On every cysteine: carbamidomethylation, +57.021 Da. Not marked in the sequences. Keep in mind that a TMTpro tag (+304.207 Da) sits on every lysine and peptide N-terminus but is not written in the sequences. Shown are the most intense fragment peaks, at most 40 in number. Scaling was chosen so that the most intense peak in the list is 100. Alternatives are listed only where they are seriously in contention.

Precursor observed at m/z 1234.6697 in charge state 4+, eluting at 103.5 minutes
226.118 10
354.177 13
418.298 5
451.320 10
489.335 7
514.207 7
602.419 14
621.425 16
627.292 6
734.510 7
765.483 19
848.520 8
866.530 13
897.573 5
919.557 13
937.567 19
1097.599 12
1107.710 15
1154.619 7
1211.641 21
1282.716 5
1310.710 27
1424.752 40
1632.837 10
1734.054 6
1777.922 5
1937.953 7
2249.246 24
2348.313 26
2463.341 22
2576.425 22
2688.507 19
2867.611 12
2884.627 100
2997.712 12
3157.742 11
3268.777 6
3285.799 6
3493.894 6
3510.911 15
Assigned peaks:
y1	451.32
y3	621.43
y4	734.51
y5	897.57
y7	1107.71
y12	1734.05
y17	2249.25
y18	2348.31
y19	2463.34
y20	2576.43
b1	418.30
b2	489.34
b3	602.42
b4	765.48
b5	866.53
b6	937.57
b7	1097.60
b8	1154.62
b9	1211.64
b10	1310.71
b11	1424.75
b14	1777.92
b15	1937.95
y23-H2O	2867.61
y26-H2O	3268.78
y28-H2O	3493.89
b5-H2O	848.52
b6-H2O	919.56
b13-NH3	1632.84
a10	1282.72
internal-PQ	226.12
internal-PQQ	354.18
internal-PQQC	514.21
internal-PQQCL	627.29
Best candidate: LALYTACGGVNPQQCLPVLLDVGTNNEELLRDPLYIGLK, 0.99
Monoisotopic mass: 4934.6535 Da
Precursor mass error: -0.8 ppm
Backbone bonds with an ion: 23 of 38
Order taken from the database: P12-Q14, L16-L19, G23-E27, E28-D32, P33-L34, G37-L38

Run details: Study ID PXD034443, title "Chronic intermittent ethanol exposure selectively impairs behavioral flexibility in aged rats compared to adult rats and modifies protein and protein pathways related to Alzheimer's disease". Biological source: Rattus norvegicus. Recorded for this sample: material: hippocampus; time: aged (70 weeks old at start); tmt mix: ethanol gavage and water gavage rats; fraction: 12. The digest was prepared with trypsin. Instrument for these spectra: Q Exactive HF.